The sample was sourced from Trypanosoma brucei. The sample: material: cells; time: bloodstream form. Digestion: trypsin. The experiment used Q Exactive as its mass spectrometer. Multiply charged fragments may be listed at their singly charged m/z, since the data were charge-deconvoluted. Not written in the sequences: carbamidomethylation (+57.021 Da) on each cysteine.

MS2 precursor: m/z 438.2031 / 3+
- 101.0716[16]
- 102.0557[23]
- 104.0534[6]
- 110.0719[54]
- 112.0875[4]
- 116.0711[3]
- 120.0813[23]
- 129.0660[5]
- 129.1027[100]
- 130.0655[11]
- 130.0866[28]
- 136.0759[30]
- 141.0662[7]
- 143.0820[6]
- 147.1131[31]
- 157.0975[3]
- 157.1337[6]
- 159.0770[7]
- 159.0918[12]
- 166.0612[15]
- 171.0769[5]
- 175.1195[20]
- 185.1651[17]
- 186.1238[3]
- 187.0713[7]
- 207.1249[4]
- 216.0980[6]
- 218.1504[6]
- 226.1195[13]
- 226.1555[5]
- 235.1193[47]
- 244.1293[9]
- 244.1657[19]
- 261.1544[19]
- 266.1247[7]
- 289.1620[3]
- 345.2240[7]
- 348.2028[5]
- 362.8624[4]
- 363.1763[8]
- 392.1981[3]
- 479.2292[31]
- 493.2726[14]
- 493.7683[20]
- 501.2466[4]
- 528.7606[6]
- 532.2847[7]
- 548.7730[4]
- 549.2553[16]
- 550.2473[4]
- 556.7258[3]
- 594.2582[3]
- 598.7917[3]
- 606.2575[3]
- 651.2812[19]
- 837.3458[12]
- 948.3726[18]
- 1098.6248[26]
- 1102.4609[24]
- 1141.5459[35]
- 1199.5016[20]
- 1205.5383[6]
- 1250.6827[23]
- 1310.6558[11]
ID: LPHQGEGDSMNK
How sure: confident, 99%
Monoisotopic mass: 1311.5877 Da
Precursor mass error: -0.2 ppm
Intensity explained: 46%
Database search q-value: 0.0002
Source protein: Uncharacterized protein (Tb08.29H22.750, Q57VZ8)
Species: Trypanosoma brucei
Order not fixed by the main ion series: G5-E6
Peak labels:
- 101.0716[16] "imm(Q)"
- 102.0557[23] "imm(E)"
- 104.0534[6] "imm(M)"
- 110.0719[54] "imm(H)"
- 112.0875[4] "none"
- 116.0711[3] "none"
- 120.0813[23] "none"
- 129.0660[5] "none"
- 129.1027[100] "y1-H2O"
- 130.0655[11] "none"
- 130.0866[28] "y1-NH3"
- 136.0759[30] "none"
- 141.0662[7] "none"
- 143.0820[6] "none"
- 147.1131[31] "y1"
- 157.0975[3] "none"
- 157.1337[6] "none"
- 159.0770[7] "none"
- 159.0918[12] "none"
- 166.0612[15] "none"
- 171.0769[5] "none"
- 175.1195[20] "none"
- 185.1651[17] "none"
- 186.1238[3] "none"
- 187.0713[7] "none"
- 207.1249[4] "none"
- 216.0980[6] "none"
- 218.1504[6] "none"
- 226.1195[13] "none"
- 226.1555[5] "none"
- 235.1193[47] "none"
- 244.1293[9] "y2-NH3"
- 244.1657[19] "none"
- 261.1544[19] "y2"
- 266.1247[7] "none"
- 289.1620[3] "none"
- 345.2240[7] "none"
- 348.2028[5] "b3"
- 362.8624[4] "none"
- 363.1763[8] "internal PHQ"
- 392.1981[3] "y3"
- 479.2292[31] "y4"
- 493.2726[14] "none"
- 493.7683[20] "none"
- 501.2466[4] "none"
- 528.7606[6] "none"
- 532.2847[7] "none"
- 548.7730[4] "none"
- 549.2553[16] "none"
- 550.2473[4] "none"
- 556.7258[3] "none"
- 594.2582[3] "y5"
- 598.7917[3] "none"
- 606.2575[3] "none"
- 651.2812[19] "y6"
- 837.3458[12] "y8"
- 948.3726[18] "y9-NH3"
- 1098.6248[26] "none"
- 1102.4609[24] "y10"
- 1141.5459[35] "none"
- 1199.5016[20] "y11"
- 1205.5383[6] "none"
- 1250.6827[23] "none"
- 1310.6558[11] "none"